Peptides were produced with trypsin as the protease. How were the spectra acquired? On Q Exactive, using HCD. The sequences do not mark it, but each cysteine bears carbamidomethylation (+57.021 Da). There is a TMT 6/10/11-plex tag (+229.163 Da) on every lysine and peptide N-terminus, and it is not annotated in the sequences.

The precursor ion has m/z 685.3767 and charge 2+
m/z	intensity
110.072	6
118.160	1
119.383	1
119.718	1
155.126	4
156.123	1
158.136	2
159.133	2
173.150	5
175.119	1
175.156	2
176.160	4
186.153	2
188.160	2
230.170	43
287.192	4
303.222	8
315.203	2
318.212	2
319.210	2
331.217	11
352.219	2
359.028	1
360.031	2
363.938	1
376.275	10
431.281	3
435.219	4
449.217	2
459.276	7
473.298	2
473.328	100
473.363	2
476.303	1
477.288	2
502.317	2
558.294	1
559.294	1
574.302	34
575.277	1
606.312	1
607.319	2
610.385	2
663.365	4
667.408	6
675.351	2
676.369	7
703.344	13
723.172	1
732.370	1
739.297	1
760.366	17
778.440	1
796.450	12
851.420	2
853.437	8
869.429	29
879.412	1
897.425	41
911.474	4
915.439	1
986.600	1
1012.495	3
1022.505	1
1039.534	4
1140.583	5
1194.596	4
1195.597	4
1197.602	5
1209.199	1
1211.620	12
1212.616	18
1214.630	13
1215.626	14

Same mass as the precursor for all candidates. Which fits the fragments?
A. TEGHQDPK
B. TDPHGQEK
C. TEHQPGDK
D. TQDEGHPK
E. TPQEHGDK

Answer: D
Counting the matched b and y ions gives 6 for A, 3 for B, 3 for C, 14 for D and 3 for E.

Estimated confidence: near certain, 99%
Fragment ions:
- 110.072: imm H
- 230.170: tag ion
- 303.222: a1
- 331.217: b1
- 376.275: y1
- 431.281: a2
- 449.217: b6^2
- 459.276: b2
- 473.328: y2
- 574.302: b3
- 610.385: y3
- 667.408: y4
- 675.351: a4
- 676.369: precursor-H2O^2
- 703.344: b4
- 732.370: a5
- 760.366: b5
- 778.440: y5-H2O
- 796.450: y5
- 869.429: a6
- 879.412: b6-H2O
- 897.425: b6
- 911.474: y6
- 1022.505: y7-NH3
- 1039.534: y7